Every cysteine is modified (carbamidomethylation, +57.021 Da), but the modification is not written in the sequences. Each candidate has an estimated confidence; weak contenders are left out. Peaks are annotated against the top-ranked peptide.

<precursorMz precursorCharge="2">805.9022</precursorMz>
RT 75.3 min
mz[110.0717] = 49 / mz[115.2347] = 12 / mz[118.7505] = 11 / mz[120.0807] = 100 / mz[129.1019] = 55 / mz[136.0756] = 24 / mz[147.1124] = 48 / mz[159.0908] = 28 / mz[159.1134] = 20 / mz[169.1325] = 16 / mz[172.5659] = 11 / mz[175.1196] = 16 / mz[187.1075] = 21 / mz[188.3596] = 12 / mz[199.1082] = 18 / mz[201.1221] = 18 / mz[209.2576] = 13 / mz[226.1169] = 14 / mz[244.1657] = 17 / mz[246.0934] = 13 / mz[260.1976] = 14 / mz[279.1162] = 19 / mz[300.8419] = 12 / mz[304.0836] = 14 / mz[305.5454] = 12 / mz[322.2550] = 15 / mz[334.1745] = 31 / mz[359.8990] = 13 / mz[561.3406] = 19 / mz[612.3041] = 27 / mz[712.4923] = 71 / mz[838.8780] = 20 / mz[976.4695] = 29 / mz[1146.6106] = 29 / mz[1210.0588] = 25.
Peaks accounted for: 147.11 y1 +K | 260.20 y2 +L | 561.34 y5 +LGM | 976.47 y9 | 187.11 b2 +SV | 334.17 b3 +F | 129.10 y1-18 | 159.11 a2 | 120.08 imm(F)
Candidates, best first:
- SVFMAVENGDLGMLK - strong, 90%
Molecular formula: C70H115N17O22S2 | Precursor mass error: +3.4 ppm | Explained intensity: 39% | Bonds covered: 6 of 14 | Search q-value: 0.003 | Observed mass: 1609.790 Da | Residues whose order the peaks leave open: S1-V2, M4-V6, E7-D10, L11-M13

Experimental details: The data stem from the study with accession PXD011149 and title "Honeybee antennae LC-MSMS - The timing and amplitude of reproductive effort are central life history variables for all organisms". Taxon: Apis mellifera. Protease for the digest: trypsin. Instrument = Q Exactive.